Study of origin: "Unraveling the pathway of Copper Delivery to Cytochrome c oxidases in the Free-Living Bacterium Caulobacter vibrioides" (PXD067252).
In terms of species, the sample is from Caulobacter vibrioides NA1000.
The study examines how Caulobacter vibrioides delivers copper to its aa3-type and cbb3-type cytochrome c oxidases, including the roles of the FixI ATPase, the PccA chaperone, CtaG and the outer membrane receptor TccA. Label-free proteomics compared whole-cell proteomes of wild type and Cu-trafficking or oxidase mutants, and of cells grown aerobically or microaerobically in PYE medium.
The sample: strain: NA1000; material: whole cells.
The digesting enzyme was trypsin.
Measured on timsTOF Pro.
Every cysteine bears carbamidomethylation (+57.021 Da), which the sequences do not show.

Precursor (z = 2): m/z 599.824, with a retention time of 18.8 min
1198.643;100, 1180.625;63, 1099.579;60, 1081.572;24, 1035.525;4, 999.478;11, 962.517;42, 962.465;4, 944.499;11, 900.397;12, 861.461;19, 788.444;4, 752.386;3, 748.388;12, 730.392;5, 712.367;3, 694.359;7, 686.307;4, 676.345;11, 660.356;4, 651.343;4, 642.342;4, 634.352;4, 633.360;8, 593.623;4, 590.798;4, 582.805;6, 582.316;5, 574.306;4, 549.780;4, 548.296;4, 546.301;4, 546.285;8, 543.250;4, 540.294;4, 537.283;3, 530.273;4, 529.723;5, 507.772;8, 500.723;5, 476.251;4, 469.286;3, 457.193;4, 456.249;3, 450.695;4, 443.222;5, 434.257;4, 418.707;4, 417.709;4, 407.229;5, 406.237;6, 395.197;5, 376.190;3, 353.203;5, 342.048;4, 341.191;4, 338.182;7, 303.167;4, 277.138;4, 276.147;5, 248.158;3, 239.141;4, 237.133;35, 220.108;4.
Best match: VHTLDAGVGTTK
Confidence in the match: very high
Lower-ranked matches: none
Elemental formula: C51H87N15O18
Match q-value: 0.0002
Taxon: Caulobacter vibrioides
Cleavage: one end was not made by the enzyme
Stretches of unproven order: A6-G7, G9-T10, T11-K12
Explained peaks:
b(2) 237.133
y(2) 248.158
b(3) 338.182
y(4) 406.237
b(10) 2+ 476.251
y(7) 633.360
b(7)-H2O 676.345
b(7) 694.359
y(8) 748.388
y(9) 861.461
y(10)-H2O 944.499
y(10) 962.517
y(11)-H2O 1081.572
y(11) 1099.579
parent 1198.643